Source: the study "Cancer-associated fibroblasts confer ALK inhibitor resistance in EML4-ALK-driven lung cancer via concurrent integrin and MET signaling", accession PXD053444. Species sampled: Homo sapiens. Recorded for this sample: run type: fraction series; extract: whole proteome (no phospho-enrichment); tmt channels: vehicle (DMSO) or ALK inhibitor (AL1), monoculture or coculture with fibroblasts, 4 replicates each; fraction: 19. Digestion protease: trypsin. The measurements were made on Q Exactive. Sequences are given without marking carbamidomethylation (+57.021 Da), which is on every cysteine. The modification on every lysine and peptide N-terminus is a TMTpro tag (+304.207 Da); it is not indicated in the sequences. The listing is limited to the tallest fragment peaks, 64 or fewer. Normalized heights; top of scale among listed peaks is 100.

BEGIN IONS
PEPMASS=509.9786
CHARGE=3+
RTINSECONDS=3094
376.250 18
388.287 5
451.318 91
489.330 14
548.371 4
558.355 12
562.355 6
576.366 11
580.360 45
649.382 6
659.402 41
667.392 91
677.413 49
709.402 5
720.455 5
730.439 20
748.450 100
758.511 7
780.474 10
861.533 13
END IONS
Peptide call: ALSTALSEK - 99%
Chemical formula: C55[13C]14H120N12[15N]4O21 | Explained intensity: 97% | Backbone bonds with an ion: 8 of 8 | Protein match: Prelamin-A/C (LMNA, P02545) | Protein positions: 147-155 | Neutral mass: 1526.914 Da | Termini: one end was not made by the enzyme | Order not shown by the fragments: none
Matched peaks:
  376.250 b1
  451.318 y1
  489.330 b2
  548.371 a3
  558.355 b3-H2O
  562.355 y2-H2O
  576.366 b3
  580.360 y2
  649.382 y3-H2O
  659.402 b4-H2O
  667.392 y3
  677.413 b4
  720.455 a5
  730.439 b5-H2O
  748.450 b5
  780.474 y4
  861.533 b6